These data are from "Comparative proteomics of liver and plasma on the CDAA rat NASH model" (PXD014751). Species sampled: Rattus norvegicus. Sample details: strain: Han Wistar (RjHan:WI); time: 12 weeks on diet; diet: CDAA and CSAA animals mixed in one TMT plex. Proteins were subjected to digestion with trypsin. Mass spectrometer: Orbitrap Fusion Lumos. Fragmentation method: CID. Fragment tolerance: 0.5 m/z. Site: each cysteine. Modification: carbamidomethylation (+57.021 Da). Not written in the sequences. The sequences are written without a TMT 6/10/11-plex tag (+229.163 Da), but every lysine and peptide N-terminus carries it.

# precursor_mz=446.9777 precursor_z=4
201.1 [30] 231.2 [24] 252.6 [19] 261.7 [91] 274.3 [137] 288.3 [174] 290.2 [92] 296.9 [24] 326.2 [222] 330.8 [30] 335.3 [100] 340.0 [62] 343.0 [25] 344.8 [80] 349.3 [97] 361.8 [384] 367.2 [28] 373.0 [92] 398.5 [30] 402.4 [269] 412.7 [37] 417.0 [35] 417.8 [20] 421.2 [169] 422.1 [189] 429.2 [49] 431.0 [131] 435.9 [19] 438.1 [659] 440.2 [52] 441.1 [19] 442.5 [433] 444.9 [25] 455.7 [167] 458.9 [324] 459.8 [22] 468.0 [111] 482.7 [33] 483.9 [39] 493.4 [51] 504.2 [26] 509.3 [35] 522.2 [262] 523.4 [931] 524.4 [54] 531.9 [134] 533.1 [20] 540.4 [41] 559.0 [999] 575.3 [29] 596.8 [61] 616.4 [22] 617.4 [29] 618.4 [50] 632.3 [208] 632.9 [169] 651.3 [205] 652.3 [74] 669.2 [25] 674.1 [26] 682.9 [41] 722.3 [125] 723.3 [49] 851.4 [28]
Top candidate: HAHLDIEAFTMDR
Estimated probability: 99%
Molecular formula: C75[13C]4H122N21[15N]O23S; Bonds covered: 10 of 12; Source protein: Argininosuccinate synthase (Ass1, P09034); Residues: 292-304; Termini: one end was not made by the enzyme; Stretches of unproven order: L4-D5, D12-R13
Peak assignments: b8²⁺ at 559.0; b7²⁺ at 523.4; b2 at 438.1; parent-H2O⁴⁺ at 442.5; y6-H2O²⁺ at 361.8; b6²⁺ at 458.9; b5²⁺ at 402.4; y4 at 522.2; b9²⁺ at 632.3; y5-H2O at 651.3; b9³⁺ at 422.1; b3²⁺ at 288.3; y3 at 421.2; b10³⁺ at 455.7; y6-H2O at 722.3; y5²⁺ at 335.3; b7³⁺ at 349.3; b8³⁺ at 373.0; y2 at 290.2; y4²⁺ at 261.7; y6-H2O isotope at 723.3; b10²⁺ at 682.9; b3 at 575.3; b1 at 367.2; y4-H2O at 504.2; y5 at 669.2